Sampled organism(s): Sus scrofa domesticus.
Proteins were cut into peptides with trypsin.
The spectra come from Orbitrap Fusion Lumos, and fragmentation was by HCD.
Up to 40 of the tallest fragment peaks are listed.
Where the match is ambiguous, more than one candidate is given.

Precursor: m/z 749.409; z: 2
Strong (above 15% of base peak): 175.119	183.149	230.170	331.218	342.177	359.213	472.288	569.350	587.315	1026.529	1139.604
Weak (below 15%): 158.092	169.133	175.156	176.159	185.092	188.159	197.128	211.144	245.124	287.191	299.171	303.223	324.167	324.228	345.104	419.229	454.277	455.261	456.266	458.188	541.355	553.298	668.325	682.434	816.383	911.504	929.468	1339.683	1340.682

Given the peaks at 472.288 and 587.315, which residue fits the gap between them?
A residue mass of 115.027, that of aspartate (D), matches the observed gap of 115.027.

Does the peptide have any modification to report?
Yes, this peptide has a TMT 6/10/11-plex tag on the N-terminus.

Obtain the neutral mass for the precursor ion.
Neutral mass: 1496.803 Da; formula: (m/z − 1.00728) × 2.

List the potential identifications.
(tmt)-EPILNDDLPSR
Reliability: near certain

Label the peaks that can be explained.
158.09 y1-NH3
175.12 y1
183.15 int(PI-CO)
185.09 int(PS)
211.14 int(PI)
230.17 tag ion
245.12 y2-NH3
324.23 int(PIL)
331.22 a1
342.18 y3-NH3
345.10 int(NDD)
359.21 b1
454.28 y4-H2O
455.26 y4-NH3
456.27 b2
458.19 int(LNDD)
472.29 y4
541.36 a3
553.30 int(PILND)
569.35 b3
587.32 y5
668.33 int(PILNDD)
682.43 b4
816.38 y7
911.50 b6
929.47 y8
1026.53 b7
1139.60 b8

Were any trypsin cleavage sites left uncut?
None.

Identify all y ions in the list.
y1, y4, y5, y7 and y8.

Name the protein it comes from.
Flavin-containing monooxygenase (A0A8D1QH68), residues 281 to 291; number of other genes with the same peptide: 3.